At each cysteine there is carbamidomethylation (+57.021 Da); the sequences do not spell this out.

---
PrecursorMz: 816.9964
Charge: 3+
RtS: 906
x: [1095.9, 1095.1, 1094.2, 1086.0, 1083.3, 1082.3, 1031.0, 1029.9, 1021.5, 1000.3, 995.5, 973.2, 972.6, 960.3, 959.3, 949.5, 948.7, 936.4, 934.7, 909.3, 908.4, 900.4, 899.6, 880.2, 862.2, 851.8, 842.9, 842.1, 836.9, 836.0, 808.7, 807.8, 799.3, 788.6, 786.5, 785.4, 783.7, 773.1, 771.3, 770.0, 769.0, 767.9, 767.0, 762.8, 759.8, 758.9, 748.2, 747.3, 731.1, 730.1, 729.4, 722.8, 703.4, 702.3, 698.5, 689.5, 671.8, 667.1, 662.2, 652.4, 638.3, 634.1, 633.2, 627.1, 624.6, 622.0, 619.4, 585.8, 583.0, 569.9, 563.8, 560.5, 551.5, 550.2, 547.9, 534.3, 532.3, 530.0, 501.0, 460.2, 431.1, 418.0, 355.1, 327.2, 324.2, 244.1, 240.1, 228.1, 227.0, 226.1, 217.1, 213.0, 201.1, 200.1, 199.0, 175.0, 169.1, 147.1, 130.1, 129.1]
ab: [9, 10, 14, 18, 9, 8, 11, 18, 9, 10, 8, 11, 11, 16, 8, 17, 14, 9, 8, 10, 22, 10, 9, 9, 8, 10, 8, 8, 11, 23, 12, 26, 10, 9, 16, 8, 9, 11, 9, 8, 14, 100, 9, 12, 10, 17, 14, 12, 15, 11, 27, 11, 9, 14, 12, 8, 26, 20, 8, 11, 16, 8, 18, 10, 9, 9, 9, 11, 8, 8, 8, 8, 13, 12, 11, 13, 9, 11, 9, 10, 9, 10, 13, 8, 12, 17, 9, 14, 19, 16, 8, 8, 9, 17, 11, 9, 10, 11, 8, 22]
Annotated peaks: 747.3 is y_6, 862.2 is y_7 +D, 671.8 is y_12(2+), 908.4 is y_16(2+), 973.2 is y_17(2+) +E, 1029.9 is y_18(2+) +N, 748.2 is b_7, 785.4 is b_15-H2O(2+), 147.1 is a_2, 175.0 is y_1 or b_2, 729.4 is y_13(2+) or y_6-H2O, 851.8 is b_16(2+) or y_15(2+)
Best candidate: SSSENENEDDSQGAHDVETWGR [0.99]
Modified residues: none
Elemental formula: C96H141N31O45
Calculated mass: 2447.9698 Da
Intensity explained: 14%
Bonds covered: 7 of 21
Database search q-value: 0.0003

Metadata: Species listed for the study: Drosophila melanogaster and Homo sapiens. Conditions of this sample: strain: S2. The digesting enzyme was trypsin. Data acquired on Orbitrap Fusion. Expect fragment mass errors of up to 0.5 m/z.